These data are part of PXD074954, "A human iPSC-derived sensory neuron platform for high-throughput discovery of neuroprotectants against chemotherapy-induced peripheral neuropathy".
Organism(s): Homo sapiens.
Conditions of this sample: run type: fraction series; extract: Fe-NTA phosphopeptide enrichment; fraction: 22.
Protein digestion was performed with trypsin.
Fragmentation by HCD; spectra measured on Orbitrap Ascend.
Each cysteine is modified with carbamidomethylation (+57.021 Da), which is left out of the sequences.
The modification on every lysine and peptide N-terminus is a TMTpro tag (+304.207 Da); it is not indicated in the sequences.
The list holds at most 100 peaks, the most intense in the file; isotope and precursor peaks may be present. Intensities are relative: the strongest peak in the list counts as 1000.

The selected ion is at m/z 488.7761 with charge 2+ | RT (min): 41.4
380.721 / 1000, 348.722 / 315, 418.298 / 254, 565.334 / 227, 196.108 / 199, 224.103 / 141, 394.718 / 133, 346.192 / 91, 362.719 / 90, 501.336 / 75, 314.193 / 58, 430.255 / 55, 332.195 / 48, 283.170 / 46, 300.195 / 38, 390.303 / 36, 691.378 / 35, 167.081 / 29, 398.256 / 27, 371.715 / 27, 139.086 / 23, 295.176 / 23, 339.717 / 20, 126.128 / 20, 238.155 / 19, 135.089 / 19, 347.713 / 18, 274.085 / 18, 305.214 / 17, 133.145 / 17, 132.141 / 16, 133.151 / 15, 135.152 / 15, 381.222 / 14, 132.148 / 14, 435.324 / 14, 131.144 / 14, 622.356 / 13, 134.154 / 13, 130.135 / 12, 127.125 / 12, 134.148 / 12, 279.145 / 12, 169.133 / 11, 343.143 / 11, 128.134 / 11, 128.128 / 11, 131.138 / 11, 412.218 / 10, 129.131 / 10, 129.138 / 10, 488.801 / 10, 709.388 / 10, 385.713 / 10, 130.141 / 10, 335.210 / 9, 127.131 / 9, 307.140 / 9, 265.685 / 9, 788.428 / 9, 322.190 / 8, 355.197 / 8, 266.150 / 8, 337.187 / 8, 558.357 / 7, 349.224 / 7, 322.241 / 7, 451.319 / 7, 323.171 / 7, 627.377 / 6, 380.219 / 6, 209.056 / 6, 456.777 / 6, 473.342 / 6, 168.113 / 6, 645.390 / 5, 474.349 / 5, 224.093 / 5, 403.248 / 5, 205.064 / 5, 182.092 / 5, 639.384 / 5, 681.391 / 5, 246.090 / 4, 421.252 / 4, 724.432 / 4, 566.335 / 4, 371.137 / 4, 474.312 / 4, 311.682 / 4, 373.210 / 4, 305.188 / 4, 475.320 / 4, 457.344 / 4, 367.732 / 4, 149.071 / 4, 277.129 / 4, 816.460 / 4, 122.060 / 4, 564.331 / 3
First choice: LM[+15.9949]GS[-18.0106]PVA
Confidence: highly likely, 90%
Modifications: oxidation on M2 and dehydration on S4
Error: -0.8 ppm
Explained intensity: 26%
Residues whose order the peaks leave open: V6-A7
Fragment annotation:
* 355.197 = y4
* 412.218 = y5
* 418.298 = b1
* 565.334 = b2
* 622.356 = b3
* 691.378 = b4
* 788.428 = b5
* 337.187 = y4-18
* 501.336 = b2-64
* 558.357 = b3-64
* 627.377 = b4-64
* 724.432 = b5-64
* 390.303 = a1
* 456.777 = prec-64(2+)
* 305.214 = cleaved tag
* 126.128 = reporter ion
* 127.125 = reporter ion
* 127.131 = reporter ion
* 128.128 = reporter ion
* 128.134 = reporter ion
* 129.131 = reporter ion
* 129.138 = reporter ion
* 130.135 = reporter ion
* 130.141 = reporter ion
* 131.138 = reporter ion
* 131.144 = reporter ion
* 132.141 = reporter ion
* 132.148 = reporter ion
* 133.145 = reporter ion
* 133.151 = reporter ion
* 134.148 = reporter ion
* 134.154 = reporter ion
* 135.152 = reporter ion
* 566.335 = b2 M+1